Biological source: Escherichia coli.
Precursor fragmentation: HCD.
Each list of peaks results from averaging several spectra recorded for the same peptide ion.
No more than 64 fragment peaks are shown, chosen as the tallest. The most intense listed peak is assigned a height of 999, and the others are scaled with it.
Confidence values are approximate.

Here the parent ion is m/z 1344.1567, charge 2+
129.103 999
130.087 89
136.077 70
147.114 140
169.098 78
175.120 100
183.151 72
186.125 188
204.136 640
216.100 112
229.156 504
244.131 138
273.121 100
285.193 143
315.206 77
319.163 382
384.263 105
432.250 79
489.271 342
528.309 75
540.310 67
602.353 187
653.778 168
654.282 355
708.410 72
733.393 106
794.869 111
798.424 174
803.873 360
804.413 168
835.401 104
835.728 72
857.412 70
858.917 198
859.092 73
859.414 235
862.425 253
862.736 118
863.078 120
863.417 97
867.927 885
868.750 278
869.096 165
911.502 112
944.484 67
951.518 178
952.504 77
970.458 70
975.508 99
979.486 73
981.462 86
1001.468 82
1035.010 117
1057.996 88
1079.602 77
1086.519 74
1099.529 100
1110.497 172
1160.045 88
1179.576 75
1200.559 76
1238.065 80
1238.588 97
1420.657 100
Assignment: KGVVAC(cam)SAGNHAQGVSLSC(cam)AMLGIDGK - very high
Modifications: carbamidomethylation on C6 and carbamidomethylation on C19
Elemental formula: C110H187N35O37S3
Monoisotopic mass: 2686.2989 Da
Cleavages seen: 12 of 26
Protein match: L-threonine dehydratase catabolic TdcB (tdcB, P0AGF6)
Position in protein: 76-102
Peak identities:
129.103 → y1-H2O
204.136 → y2
319.163 → y3
489.271 → y5
862.425 → b18 2+
186.125 → b2
602.353 → y6
285.193 → b3
147.114 → y1
244.131 → internal GVS
216.100 → internal SAG
733.393 → y7
384.263 → b4
863.417 → y17-H2O 2+
130.087 → y1-NH3
432.250 → y4
169.098 → b2-NH3
944.484 → b10